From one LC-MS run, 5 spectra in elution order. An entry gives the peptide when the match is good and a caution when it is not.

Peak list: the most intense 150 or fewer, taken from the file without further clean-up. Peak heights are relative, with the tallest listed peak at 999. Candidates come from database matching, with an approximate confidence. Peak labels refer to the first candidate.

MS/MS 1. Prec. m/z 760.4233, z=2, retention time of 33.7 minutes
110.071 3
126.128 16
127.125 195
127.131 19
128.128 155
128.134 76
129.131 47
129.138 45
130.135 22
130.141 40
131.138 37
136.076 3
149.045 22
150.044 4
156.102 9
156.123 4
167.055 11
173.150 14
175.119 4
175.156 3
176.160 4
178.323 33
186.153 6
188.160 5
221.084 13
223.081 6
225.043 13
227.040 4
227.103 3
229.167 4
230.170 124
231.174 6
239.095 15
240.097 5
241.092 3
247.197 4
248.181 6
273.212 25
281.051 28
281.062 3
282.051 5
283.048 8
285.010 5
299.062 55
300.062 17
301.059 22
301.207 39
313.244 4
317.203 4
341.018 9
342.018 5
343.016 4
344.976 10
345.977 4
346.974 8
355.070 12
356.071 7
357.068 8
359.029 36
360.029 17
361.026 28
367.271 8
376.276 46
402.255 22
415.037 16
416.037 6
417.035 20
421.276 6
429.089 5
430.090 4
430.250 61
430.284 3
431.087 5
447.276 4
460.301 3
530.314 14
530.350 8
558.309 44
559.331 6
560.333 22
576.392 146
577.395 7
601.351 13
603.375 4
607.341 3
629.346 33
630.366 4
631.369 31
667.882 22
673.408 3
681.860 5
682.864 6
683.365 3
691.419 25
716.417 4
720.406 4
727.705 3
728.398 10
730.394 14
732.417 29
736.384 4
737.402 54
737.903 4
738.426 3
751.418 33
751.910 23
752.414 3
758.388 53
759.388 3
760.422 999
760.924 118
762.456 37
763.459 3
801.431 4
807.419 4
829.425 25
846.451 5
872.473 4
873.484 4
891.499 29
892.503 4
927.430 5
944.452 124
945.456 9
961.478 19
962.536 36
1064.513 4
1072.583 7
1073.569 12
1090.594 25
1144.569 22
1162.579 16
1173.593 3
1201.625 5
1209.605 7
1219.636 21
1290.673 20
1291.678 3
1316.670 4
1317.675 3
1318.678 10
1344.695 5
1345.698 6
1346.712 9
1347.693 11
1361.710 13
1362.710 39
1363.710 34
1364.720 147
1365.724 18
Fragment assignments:
* 376.28 = y1
* 576.39 = y2
* 691.42 = y3
* 762.46 = y4
* 891.50 = y5
* 962.54 = y6
* 1090.59 = y7
* 1219.64 = y8
* 301.21 = b1
* 430.25 = b2
* 558.31 = b3
* 629.35 = b4
* 758.39 = b5
* 829.43 = b6
* 944.45 = b7
* 1144.57 = b8
* 673.41 = y3-H2O
* 873.48 = y5-H2O
* 1072.58 = y7-H2O
* 1073.57 = y7-NH3
* 1201.63 = y8-H2O
* 927.43 = b7-NH3
* 273.21 = a1
* 402.26 = a2
* 530.31 = a3
* 601.35 = a4
* 730.39 = a5
* 801.43 = a6
* 751.42 = precursor-H2O²⁺
* 760.42 = precursor²⁺
* 230.17 = tag ion
* 126.13 = reporter
* 127.13 = reporter
* 127.13 = reporter
* 128.13 = reporter
* 128.13 = reporter
* 129.13 = reporter
* 129.14 = reporter
* 130.14 = reporter
* 130.14 = reporter
* 131.14 = reporter
* 231.17 = tag ion isotope
* 577.40 = y2 isotope
* 759.39 = b5 isotope
* 760.92 = precursor²⁺ isotope
* 763.46 = y4 isotope
* 892.50 = y5 isotope
* 945.46 = b7 isotope
Sequence: [TMT6plex]-AEQAEADK[Lactyl]K[TMT6plex]
Confidence in the match: moderate
Also possible: none found

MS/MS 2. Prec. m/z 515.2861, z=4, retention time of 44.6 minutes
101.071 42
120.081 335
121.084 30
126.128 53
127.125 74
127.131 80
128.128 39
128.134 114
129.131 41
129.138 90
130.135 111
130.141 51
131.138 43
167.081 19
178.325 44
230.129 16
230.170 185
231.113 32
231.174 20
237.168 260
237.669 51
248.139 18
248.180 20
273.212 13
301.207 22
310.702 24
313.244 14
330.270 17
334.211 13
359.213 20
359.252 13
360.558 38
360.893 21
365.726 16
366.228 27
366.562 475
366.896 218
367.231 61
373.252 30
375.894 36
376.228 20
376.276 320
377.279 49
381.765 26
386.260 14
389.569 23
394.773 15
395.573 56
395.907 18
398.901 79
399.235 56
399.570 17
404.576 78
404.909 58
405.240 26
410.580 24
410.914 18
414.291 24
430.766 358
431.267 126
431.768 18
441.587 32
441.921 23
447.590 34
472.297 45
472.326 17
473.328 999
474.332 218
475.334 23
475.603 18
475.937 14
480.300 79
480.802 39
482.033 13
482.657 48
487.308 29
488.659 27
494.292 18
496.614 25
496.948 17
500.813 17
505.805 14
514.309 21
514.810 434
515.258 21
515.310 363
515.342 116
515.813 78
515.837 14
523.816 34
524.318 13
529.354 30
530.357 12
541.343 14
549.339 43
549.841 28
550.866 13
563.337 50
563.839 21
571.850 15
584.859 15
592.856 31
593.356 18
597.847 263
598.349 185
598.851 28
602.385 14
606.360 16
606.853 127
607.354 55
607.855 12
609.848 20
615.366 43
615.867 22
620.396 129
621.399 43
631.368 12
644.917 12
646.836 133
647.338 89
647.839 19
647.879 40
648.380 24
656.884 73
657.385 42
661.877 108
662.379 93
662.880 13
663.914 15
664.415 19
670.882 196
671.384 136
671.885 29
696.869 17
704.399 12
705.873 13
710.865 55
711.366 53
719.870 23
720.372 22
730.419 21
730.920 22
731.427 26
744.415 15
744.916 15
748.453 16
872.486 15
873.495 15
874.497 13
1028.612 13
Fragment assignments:
* 376.28 = y1
* 473.33 = y2
* 237.17 = y2²⁺
* 620.40 = y3
* 310.70 = y3²⁺
* 748.45 = y4
* 301.21 = b1
* 373.25 = b3²⁺
* 430.77 = b4²⁺
* 480.30 = b5²⁺
* 719.87 = b9²⁺
* 359.25 = y1-NH3
* 602.39 = y3-H2O
* 731.43 = y4-NH3
* 1028.61 = b6-H3PO4
* 563.34 = b7-H3PO4²⁺
* 606.85 = b8-H3PO4²⁺
* 646.84 = b8-H2O²⁺
* 670.88 = b9-H3PO4²⁺
* 710.87 = b9-H2O²⁺
* 744.42 = b10-H3PO4²⁺
* 273.21 = a1
* 101.07 = immonium Q
* 120.08 = immonium F
* 230.17 = tag ion
* 126.13 = reporter
* 127.13 = reporter
* 127.13 = reporter
* 128.13 = reporter
* 128.13 = reporter
* 129.13 = reporter
* 129.14 = reporter
* 130.14 = reporter
* 130.14 = reporter
* 131.14 = reporter
* 121.08 = immonium F isotope
* 231.17 = tag ion isotope
* 237.67 = y2²⁺ isotope
* 377.28 = y1 isotope
* 431.27 = b4²⁺ isotope
* 431.77 = b4²⁺ 2nd isotope
* 474.33 = y2 isotope
* 475.33 = y2 2nd isotope
* 480.80 = b5²⁺ isotope
* 563.84 = b7-H3PO4²⁺ isotope
* 607.35 = b8-H3PO4²⁺ isotope
* 607.86 = b8-H3PO4²⁺ 2nd isotope
* 621.40 = y3 isotope
* 647.34 = b8-H2O²⁺ isotope
* 647.84 = b8-H2O²⁺ 2nd isotope
* 671.38 = b9-H3PO4²⁺ isotope
* 671.89 = b9-H3PO4²⁺ 2nd isotope
* 711.37 = b9-H2O²⁺ isotope
* 720.37 = b9²⁺ isotope
* 744.92 = b10-H3PO4²⁺ isotope
Sequence: [TMT6plex]-ASK[TMT6plex]DVS[Phospho]PSQFPK[TMT6plex]
Confidence in the match: strong
Also possible: [TMT6plex]-ASK[TMT6plex]DVSPS[Phospho]QFPK[TMT6plex] - very weak
Positional isomers that this scan does not fully resolve.

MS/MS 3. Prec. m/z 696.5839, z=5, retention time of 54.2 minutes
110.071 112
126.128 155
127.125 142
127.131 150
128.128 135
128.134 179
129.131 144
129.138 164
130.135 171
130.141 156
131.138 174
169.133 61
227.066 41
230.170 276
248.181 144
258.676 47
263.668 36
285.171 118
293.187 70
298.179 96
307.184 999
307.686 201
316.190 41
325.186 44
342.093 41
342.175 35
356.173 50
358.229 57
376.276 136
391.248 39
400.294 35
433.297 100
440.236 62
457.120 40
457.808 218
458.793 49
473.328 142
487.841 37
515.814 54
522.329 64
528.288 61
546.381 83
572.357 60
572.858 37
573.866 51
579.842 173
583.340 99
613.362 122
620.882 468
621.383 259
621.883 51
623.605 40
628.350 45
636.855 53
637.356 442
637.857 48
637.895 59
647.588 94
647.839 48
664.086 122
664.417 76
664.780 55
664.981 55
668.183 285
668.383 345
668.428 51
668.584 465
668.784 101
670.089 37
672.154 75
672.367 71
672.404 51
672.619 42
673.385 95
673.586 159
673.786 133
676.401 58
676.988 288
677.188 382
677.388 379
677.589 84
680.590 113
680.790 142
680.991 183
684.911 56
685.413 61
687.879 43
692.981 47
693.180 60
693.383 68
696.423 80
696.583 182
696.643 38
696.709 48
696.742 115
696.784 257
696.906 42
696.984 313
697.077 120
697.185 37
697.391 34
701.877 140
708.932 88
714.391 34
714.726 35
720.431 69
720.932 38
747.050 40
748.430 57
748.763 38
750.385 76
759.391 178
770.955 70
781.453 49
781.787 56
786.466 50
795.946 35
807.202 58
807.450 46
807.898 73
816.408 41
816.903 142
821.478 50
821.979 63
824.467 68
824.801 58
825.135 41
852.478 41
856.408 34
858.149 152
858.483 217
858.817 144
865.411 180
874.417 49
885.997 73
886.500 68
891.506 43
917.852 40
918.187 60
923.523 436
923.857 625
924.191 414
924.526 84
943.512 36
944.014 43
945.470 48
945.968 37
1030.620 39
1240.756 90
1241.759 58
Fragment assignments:
* 376.28 = y1
* 473.33 = y2
* 458.79 = y6²⁺
* 1030.62 = y7
* 515.81 = y7²⁺
* 572.36 = y8²⁺
* 1240.76 = y9
* 620.88 = y9²⁺
* 684.91 = y10²⁺
* 720.43 = y11²⁺
* 770.96 = y12²⁺
* 821.48 = y13²⁺
* 886.00 = y14²⁺
* 943.51 = y15²⁺
* 748.43 = y16³⁺
* 781.45 = y17³⁺
* 356.17 = b4²⁺
* 786.47 = y5-NH3
* 676.40 = y10-NH3²⁺
* 263.67 = b3-H2O²⁺
* 613.36 = b4-H3PO4
* 307.18 = b4-H3PO4²⁺
* 692.98 = precursor-NH3⁵⁺
* 325.19 = internal PLN
* 230.17 = tag ion
* 126.13 = reporter
* 127.13 = reporter
* 127.13 = reporter
* 128.13 = reporter
* 128.13 = reporter
* 129.13 = reporter
* 129.14 = reporter
* 130.14 = reporter
* 130.14 = reporter
* 131.14 = reporter
* 307.69 = b4-H3PO4²⁺ isotope
* 572.86 = y8²⁺ isotope
* 621.38 = y9²⁺ isotope
* 621.88 = y9²⁺ 2nd isotope
* 685.41 = y10²⁺ isotope
* 693.18 = precursor-NH3⁵⁺ isotope
* 693.38 = precursor-NH3⁵⁺ 2nd isotope
* 720.93 = y11²⁺ isotope
* 748.76 = y16³⁺ isotope
* 781.79 = y17³⁺ isotope
* 821.98 = y13²⁺ isotope
* 886.50 = y14²⁺ isotope
* 944.01 = y15²⁺ isotope
* 1241.76 = y9 isotope
Sequence: [TMT6plex]-RGTS[Phospho]PVTQVK[TMT6plex]DETTAQPLNLSSRPK[TMT6plex] with an M+1 precursor
Confidence in the match: moderate
Also possible: [TMT6plex]-RGTS[Phospho]PVTQ[Deamidated]VK[TMT6plex]DETTAQPLNLSSRPK[TMT6plex] - very weak; [TMT6plex]-RGT[Phospho]SPVTQVK[TMT6plex]DETTAQPLNLSSRPK[TMT6plex] with an M+1 precursor - very weak

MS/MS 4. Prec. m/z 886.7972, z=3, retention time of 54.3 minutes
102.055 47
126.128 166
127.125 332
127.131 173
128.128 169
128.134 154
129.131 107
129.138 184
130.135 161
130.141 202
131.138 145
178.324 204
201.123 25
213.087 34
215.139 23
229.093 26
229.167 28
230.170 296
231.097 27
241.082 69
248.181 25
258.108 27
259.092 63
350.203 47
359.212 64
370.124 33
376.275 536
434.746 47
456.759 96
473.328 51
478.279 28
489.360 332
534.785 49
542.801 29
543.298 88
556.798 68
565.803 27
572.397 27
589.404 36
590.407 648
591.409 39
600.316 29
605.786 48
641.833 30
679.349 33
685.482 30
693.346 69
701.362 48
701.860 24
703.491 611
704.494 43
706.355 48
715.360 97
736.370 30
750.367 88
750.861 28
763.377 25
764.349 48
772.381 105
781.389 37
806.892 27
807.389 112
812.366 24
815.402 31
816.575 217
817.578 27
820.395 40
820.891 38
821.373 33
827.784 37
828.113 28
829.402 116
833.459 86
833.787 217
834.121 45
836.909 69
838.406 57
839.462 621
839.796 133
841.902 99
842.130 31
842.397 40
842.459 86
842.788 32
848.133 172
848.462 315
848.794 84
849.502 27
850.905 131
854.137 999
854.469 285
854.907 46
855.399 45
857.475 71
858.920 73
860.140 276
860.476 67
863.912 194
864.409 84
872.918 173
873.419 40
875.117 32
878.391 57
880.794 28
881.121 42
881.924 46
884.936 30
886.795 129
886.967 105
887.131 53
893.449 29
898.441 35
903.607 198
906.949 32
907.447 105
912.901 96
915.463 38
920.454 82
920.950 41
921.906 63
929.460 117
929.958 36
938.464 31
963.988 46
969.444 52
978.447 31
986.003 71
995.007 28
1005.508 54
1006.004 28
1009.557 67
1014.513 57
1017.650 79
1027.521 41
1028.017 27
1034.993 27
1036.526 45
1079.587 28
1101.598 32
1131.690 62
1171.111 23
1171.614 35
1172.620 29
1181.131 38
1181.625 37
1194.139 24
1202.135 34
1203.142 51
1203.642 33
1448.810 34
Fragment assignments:
* 376.28 = y1
* 489.36 = y2
* 590.41 = y3
* 703.49 = y4
* 816.58 = y5
* 903.61 = y6
* 1017.65 = y7
* 1131.69 = y8
* 1448.81 = y11
* 1009.56 = y16²⁺
* 359.21 = b1
* 605.79 = b8²⁺
* 764.35 = b11²⁺
* 821.37 = b12²⁺
* 878.39 = b13²⁺
* 921.91 = b14²⁺
* 978.45 = b15²⁺
* 1034.99 = b16²⁺
* 572.40 = y3-H2O
* 685.48 = y4-H2O
* 1101.60 = y18-H3PO4²⁺
* 543.30 = b3-H3PO4
* 350.20 = b4-H3PO4²⁺
* 456.76 = b6-H3PO4²⁺
* 556.80 = b8-H3PO4²⁺
* 600.32 = b9-H3PO4²⁺
* 715.36 = b11-H3PO4²⁺
* 772.38 = b12-H3PO4²⁺
* 812.37 = b12-H2O²⁺
* 829.40 = b13-H3PO4²⁺
* 872.92 = b14-H3PO4²⁺
* 912.90 = b14-H2O²⁺
* 929.46 = b15-H3PO4²⁺
* 969.44 = b15-H2O²⁺
* 986.00 = b16-H3PO4²⁺
* 1036.53 = b17-H3PO4²⁺
* 854.14 = precursor-H3PO4³⁺
* 880.79 = precursor-H2O³⁺
* 886.80 = precursor³⁺
* 201.12 = internal SL
* 213.09 = internal TE-H2O
* 215.14 = internal LT
* 229.09 = internal NN
* 231.10 = internal TE
* 102.06 = immonium E
* 230.17 = tag ion
* 126.13 = reporter
* 127.13 = reporter
* 127.13 = reporter
* 128.13 = reporter
* 128.13 = reporter
* 129.13 = reporter
* 129.14 = reporter
* 130.14 = reporter
* 130.14 = reporter
* 131.14 = reporter
* 591.41 = y3 isotope
* 704.49 = y4 isotope
* 817.58 = y5 isotope
* 854.47 = precursor-H3PO4³⁺ isotope
* 873.42 = b14-H3PO4²⁺ isotope
* 881.12 = precursor-H2O³⁺ isotope
* 887.13 = precursor³⁺ isotope
* 929.96 = b15-H3PO4²⁺ isotope
Sequence: [TMT6plex]-Q[Deamidated]T[Phospho]TRVNAESTENNSLLTIK[TMT6plex]
Confidence in the match: strong
Also possible: none found

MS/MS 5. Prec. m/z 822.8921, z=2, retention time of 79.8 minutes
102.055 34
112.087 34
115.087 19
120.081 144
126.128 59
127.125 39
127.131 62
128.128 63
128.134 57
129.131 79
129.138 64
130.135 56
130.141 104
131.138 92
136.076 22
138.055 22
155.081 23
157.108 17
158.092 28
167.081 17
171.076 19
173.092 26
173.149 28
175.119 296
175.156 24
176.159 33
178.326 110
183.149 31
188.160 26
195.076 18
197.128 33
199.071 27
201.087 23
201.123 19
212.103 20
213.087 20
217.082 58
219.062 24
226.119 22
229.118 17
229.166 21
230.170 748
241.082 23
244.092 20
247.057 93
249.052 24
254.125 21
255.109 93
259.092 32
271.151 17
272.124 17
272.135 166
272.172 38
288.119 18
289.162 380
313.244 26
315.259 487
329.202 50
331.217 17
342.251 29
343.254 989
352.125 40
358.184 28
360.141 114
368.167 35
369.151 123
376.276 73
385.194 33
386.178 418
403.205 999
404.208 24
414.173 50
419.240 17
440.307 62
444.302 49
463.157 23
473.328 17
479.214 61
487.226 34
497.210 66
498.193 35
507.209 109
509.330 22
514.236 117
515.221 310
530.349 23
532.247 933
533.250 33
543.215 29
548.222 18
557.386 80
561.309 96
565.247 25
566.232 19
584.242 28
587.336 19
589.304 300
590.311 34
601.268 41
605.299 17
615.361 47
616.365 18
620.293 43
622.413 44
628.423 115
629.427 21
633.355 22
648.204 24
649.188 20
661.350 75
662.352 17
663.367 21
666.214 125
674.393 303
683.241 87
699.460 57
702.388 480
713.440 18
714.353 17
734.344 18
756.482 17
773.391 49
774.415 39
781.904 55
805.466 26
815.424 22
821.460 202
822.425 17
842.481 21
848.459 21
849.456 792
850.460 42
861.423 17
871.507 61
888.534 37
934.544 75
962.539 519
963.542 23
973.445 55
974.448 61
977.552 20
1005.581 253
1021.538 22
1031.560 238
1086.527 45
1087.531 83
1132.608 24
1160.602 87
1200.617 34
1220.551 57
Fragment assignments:
* 175.12 = y1
* 289.16 = y2
* 403.21 = y3
* 532.25 = y4
* 343.25 = b1
* 440.31 = b2
* 589.30 = b3
* 702.39 = b4
* 849.46 = b5
* 962.54 = b6
* 157.11 = y1-H2O
* 158.09 = y1-NH3
* 271.15 = y2-H2O
* 272.14 = y2-NH3
* 385.19 = y3-H2O
* 386.18 = y3-NH3
* 514.24 = y4-H2O
* 515.22 = y4-NH3
* 315.26 = a1
* 561.31 = a3
* 674.39 = a4
* 821.46 = a5
* 934.54 = a6
* 219.06 = internal PC[Methylthio]-CO
* 244.09 = internal EN
* 247.06 = internal PC[Methylthio]
* 360.14 = internal PC[Methylthio]I
* 507.21 = internal PC[Methylthio]IF
* 620.29 = internal PC[Methylthio]IFI
* 102.06 = immonium E
* 112.09 = immonium R-NH3
* 120.08 = immonium F
* 230.17 = tag ion
* 126.13 = reporter
* 127.13 = reporter
* 127.13 = reporter
* 128.13 = reporter
* 128.13 = reporter
* 129.13 = reporter
* 129.14 = reporter
* 130.14 = reporter
* 130.14 = reporter
* 131.14 = reporter
* 404.21 = y3 isotope
* 533.25 = y4 isotope
* 590.31 = b3 isotope
* 850.46 = b5 isotope
* 963.54 = b6 isotope
Sequence: [TMT6plex]-LPC[Methylthio]IFIC[Methylthio]ENNR with an M+2 precursor
Confidence in the match: very strong
Also possible: none found

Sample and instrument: Organism(s): Mus musculus. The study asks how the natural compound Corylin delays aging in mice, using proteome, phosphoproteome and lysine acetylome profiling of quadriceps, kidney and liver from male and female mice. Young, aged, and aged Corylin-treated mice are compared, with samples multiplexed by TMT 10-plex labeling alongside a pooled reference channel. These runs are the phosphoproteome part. Sample conditions: strain: C57BL/6J; material: quadriceps muscle; extract: TiO2 phosphopeptide enrichment (acetyl-lysine flow-through); sex: male; mixed groups: young, aged, aged + Corylin, pooled reference. Cleaved with trypsin. Data were collected on Orbitrap Fusion Lumos.